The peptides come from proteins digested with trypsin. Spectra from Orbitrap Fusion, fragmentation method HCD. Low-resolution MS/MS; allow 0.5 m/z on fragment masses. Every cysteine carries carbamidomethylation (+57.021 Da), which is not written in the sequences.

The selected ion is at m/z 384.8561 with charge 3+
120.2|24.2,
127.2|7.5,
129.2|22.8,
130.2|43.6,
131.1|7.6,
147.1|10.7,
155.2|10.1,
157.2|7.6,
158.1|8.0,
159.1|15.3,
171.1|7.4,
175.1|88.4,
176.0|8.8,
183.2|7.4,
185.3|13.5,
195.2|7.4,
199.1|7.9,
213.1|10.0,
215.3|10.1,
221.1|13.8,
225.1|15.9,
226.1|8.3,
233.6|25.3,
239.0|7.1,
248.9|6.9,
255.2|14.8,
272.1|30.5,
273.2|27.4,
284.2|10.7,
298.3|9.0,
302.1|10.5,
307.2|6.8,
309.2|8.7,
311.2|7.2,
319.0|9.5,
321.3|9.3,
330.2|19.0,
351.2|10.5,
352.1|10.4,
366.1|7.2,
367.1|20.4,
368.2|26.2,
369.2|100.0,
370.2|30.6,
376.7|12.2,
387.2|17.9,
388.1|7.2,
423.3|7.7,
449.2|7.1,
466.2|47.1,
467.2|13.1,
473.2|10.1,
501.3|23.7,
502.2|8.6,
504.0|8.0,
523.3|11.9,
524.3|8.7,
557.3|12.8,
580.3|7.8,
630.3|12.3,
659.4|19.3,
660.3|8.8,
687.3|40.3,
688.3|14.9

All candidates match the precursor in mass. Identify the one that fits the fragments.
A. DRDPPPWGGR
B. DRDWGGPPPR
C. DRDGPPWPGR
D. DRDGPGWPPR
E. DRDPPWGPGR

Choice B (DRDWGGPPPR). b and y ions that find a matching peak: 3 for A, 11 for B, 3 for C, 5 for D and 3 for E.

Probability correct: 0.99
Fragment matches:
mz,ion
175.1,y1
369.2,y3
466.2,y4
233.6,y4(2+)
523.3,y5
580.3,y6
387.2,b3
630.3,b5
687.3,b6
158.1,y1-NH3
351.2,y3-H2O
449.2,y4-NH3
185.3,y3(2+) or b3-H2O(2+)
272.1,y2 or b2
159.1,imm(W)
370.2,y3 13C
467.2,y4 13C
688.3,b6 13C